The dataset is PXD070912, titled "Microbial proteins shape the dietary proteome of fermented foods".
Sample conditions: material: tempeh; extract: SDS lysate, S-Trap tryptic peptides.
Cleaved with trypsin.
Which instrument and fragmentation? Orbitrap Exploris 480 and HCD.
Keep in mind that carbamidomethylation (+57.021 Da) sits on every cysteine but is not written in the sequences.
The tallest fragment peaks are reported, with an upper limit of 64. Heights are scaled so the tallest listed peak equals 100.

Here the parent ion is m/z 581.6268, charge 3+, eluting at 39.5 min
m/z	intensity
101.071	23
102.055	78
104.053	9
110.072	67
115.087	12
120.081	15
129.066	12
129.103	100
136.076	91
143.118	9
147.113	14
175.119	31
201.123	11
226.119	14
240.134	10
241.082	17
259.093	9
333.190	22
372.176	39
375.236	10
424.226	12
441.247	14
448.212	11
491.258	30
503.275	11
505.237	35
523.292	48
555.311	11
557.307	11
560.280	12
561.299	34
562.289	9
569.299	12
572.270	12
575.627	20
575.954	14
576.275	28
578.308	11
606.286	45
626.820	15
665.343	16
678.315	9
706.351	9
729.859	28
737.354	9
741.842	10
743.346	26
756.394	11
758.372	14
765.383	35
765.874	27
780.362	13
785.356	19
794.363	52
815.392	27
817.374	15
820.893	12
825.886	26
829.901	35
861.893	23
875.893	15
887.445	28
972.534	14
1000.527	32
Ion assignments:
ion	m/z
Q immonium	101.071
M immonium	104.053
H immonium	110.072
y1	175.119
y6 2+	372.176
y4	491.258
b10 2+	569.299
parent-H2O 3+	575.627
parent-NH3 3+	575.954
y5	606.286
y6	743.346
b7	756.394
y13 2+	758.372
y14 2+	815.392
b8	887.445
a9	972.534
b9	1000.527
First choice: INTDRGVMIHDSQTR
Assignment confidence: 0.99
Molecular formula: C70H119N25O25S | Calculated mass: 1741.8530 Da | Precursor mass error: +3.2 ppm | Intensity explained: 30% | Cleavages seen: 8 of 14 | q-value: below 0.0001 | Precursor neutral mass: 1741.859 Da